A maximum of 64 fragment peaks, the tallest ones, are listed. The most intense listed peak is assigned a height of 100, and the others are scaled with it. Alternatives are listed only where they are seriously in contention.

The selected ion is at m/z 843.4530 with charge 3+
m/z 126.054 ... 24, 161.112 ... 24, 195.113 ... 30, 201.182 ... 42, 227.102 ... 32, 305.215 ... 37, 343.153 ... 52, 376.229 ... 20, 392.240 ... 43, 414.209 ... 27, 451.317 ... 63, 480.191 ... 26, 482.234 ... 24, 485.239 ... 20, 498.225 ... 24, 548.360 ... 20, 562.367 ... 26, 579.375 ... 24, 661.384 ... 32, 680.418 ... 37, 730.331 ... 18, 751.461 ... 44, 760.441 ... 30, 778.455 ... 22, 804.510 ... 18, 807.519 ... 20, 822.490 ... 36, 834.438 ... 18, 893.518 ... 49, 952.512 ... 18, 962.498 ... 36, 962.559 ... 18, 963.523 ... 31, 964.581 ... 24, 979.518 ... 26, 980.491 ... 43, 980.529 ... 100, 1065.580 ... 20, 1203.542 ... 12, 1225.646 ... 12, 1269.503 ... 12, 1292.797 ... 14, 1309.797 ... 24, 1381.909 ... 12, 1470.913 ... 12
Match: [+304.2054]-SSVTVDSPPESSSAAAATQK[+304.2054] (0.99)
Mods: an iTRAQ 8-plex tag on the N-terminus and an iTRAQ 8-plex tag on K20 | Theoretical neutral mass: 2527.3227 Da | Precursor error: +5.7 ppm | Intensity explained: 50% | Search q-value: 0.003 | Protein: dihydroxy-acid dehydratase (Ahy_A04g021271, A0A445DJW8) | Taxon: Arachis hypogaea | Precursor neutral mass: 2527.337 Da | Specificity: one end was not made by the enzyme | Residues the ladder does not order: S2-V5, D6-S7, P8-E10
Matched peaks: 195.113 = internal PP | 227.102 = internal PE | 376.229 = y4 2+ | 392.240 = b1 | 451.317 = y1 | 579.375 = y2 | 661.384 = b4-H2O | 680.418 = y3 | 751.461 = y4 | 760.441 = b5-H2O | 778.455 = b5 | 822.490 = y5 | 893.518 = y6 | 952.512 = a7 | 962.498 = b7-H2O | 964.581 = y7 | 980.529 = b7 | 1225.646 = y10

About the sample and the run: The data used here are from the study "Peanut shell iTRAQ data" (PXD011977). This one is from Arachis hypogaea. Sample details: run type: fraction series; material: shell; extract: high-pH reversed-phase peptide fraction; itraq channels: mixed treatment conditions. Protein cleavage by trypsin. Spectra were acquired on TripleTOF 5600.